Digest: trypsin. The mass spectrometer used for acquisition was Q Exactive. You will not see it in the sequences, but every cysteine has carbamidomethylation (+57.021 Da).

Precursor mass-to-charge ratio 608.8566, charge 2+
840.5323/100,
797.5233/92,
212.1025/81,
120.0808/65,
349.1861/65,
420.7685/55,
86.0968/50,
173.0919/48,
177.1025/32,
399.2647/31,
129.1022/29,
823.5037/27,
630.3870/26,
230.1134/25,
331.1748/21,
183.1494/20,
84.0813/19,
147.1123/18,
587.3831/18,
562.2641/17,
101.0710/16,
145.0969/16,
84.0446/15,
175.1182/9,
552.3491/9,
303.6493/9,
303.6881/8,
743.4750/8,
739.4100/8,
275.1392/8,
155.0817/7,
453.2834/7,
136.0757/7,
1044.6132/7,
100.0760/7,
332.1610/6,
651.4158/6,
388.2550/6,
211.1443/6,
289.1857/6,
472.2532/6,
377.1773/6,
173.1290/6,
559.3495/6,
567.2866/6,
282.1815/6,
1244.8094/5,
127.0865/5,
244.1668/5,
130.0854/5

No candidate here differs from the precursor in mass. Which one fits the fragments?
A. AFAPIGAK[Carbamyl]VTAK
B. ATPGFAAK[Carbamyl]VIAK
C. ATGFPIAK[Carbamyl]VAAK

(C)
b and y ion matches: 1 for A, 4 for B and 12 for C.

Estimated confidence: good, 90%
Annotated peaks: y1 147.1123, y3 289.1857, y4 388.2550, y5 559.3495, y6 630.3870, y7 743.4750, y8 840.5323, y8++ 420.7685, y10 1044.6132, b2 173.0919, b3 230.1134, b4 377.1773, y1-H2O 129.1022, y1-NH3 130.0854, y8-NH3 823.5037, b2-H2O 155.0817, b3-H2O 212.1025, a2 145.0969, a4 349.1861, int. PI-CO 183.1494, int. PI 211.1443, int. PIA 282.1815, int. PIAK[Carbamyl] 453.2834, int. PIAK[Carbamyl]V 552.3491, K-NH3 immonium 84.0813, L/I immonium 86.0968, F immonium 120.0808